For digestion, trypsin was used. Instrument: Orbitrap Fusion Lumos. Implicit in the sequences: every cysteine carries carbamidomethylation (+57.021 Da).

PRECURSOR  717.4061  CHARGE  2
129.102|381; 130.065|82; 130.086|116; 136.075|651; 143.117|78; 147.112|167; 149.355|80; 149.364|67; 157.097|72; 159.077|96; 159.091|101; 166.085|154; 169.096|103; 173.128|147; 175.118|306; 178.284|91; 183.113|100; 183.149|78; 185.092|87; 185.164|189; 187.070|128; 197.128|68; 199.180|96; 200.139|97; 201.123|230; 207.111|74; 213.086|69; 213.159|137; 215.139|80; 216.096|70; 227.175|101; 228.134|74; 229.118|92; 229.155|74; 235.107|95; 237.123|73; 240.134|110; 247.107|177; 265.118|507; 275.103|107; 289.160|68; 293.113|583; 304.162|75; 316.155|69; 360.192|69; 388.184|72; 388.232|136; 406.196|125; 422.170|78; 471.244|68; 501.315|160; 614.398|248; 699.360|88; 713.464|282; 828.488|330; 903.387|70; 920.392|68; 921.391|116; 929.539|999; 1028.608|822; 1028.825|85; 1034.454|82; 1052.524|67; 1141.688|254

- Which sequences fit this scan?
  EYIVTDVLIVNR
P(correct): 0.99

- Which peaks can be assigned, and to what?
  m/z 175.12: y1
m/z 289.16: y2
m/z 388.23: y3
m/z 501.32: y4
m/z 614.40: y5
m/z 713.46: y6
m/z 828.49: y7
m/z 929.54: y8
m/z 1028.61: y9
m/z 1141.69: y10
m/z 293.11: b2
m/z 406.20: b3
m/z 275.10: b2-H2O
m/z 388.18: b3-H2O
m/z 265.12: a2
m/z 173.13: int. VT-CO
m/z 183.11: int. VT-H2O
m/z 185.16: int. IV-CO
m/z 199.18: int. LI-CO
m/z 201.12: int. VT
m/z 213.16: int. IV
m/z 227.18: int. LI
m/z 136.08: Imm-Y

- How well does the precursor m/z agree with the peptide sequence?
  The computed m/z is 717.4036; the error is therefore +3.5 ppm.